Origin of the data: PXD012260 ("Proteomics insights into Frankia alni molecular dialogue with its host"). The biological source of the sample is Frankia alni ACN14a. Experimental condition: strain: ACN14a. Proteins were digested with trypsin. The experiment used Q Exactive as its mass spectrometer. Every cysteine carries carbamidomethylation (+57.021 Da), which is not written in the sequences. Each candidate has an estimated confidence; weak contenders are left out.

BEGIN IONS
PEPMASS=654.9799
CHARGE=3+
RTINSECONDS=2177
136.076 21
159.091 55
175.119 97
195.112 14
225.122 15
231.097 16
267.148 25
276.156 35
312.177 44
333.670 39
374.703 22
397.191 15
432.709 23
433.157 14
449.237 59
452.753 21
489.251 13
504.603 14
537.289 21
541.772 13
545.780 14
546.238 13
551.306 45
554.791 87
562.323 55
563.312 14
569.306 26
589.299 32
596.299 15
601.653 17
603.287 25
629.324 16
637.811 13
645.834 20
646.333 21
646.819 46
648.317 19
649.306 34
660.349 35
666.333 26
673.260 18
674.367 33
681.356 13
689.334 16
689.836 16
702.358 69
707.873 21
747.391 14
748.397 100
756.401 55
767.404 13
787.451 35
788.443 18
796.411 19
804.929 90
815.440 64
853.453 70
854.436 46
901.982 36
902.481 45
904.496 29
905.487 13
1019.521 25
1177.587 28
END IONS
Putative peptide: CPNTEALSADGVWLHHR
Estimated confidence: 99%
Other possibilities: -
Molecular formula: C84H127N27O26S; Monoisotopic mass: 1961.9166 Da; Share of listed intensity explained: 35%; Bonds covered: 12 of 16; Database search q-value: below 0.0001; Source protein: 3-amino-5-hydroxybenzoic acid synthase (gdnA, Q0RS85); Taxon: Frankia alni; Precursor neutral mass: 1961.918 Da; Order not fixed by the main ion series: C1-N3, T4-E5, G11-V12
Assigned peaks: y(1) = 175.119, y(2) = 312.177, y(3) = 449.237, y(3) 2+ = 225.122, y(4) = 562.323, y(5) = 748.397, y(5) 2+ = 374.703, y(7) = 904.496, y(7) 2+ = 452.753, y(8) = 1019.521, y(9) 2+ = 545.780, y(10) = 1177.587, y(10) 2+ = 589.299, y(11) 2+ = 645.834, y(12) 2+ = 681.356, y(14) 2+ = 796.411, b(6) = 673.260, precursor-NH3 3+ = 649.306, W immonium = 159.091, y(11) 2+ iso1 = 646.333